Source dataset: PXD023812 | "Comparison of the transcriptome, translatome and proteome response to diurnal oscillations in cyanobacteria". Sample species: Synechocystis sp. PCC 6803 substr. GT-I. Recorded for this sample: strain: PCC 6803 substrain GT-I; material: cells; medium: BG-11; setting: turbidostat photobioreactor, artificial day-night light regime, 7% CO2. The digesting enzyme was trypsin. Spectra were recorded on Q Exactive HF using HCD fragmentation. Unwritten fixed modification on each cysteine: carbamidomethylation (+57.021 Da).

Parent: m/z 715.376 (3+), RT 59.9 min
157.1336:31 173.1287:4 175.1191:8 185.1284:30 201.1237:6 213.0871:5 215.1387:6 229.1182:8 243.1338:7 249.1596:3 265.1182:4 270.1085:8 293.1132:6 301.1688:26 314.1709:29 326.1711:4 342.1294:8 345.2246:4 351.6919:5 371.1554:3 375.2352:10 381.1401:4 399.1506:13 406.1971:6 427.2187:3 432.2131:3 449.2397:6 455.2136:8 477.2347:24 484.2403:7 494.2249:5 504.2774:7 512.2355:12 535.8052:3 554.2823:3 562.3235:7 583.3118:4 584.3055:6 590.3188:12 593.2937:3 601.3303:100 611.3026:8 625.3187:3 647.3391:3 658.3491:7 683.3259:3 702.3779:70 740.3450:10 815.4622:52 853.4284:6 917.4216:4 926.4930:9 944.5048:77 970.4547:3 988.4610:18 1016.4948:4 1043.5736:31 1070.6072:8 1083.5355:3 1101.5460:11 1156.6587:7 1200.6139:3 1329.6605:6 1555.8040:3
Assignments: 157.1336 is a2, 173.1287 is SI-28 internal, 175.1191 is y1, 185.1284 is b2, 201.1237 is SI internal, 213.0871 is PD internal, 215.1387 is IT internal, 229.1182 is VE internal, 243.1338 is LE internal, 265.1182 is EY-28 internal, 270.1085 is GPD internal, 293.1132 is EY internal, 301.1688 is y5^2, 314.1709 is b3, 342.1294 is PDE internal, 351.6919 is y6^2, 375.2352 is y3, 399.1506 is GPDE internal, 406.1971 is LEY internal, 427.2187 is PESI internal, 449.2397 is a4, 455.2136 is PDEL internal, 477.2347 is b4, 504.2774 is y4, 554.2823 is PDELV internal, 562.3235 is a5, 584.3055 is y5-17, 590.3188 is b5, 601.3303 is y5, 647.3391 is b6, 683.3259 is PDELVE internal, 702.3779 is y6, 815.4622 is y7, 926.4930 is y8-18, 944.5048 is y8, 970.4547 is b9-18, 988.4610 is b9, 1043.5736 is y9, 1083.5355 is b10-18, 1101.5460 is b10, 1156.6587 is y10, 1200.6139 is b11, 1329.6605 is b12
Best candidate: ALEYIGPDELVEITPESIR 0.99
Modifications: none
Chemical formula: C96H154N22O33
Explained intensity: 87%
From protein: Large ribosomal subunit assembly factor BipA (bipA, P72749)
Position in protein: 567-585
Species: Synechocystis sp.
Observed mass: 2143.106 Da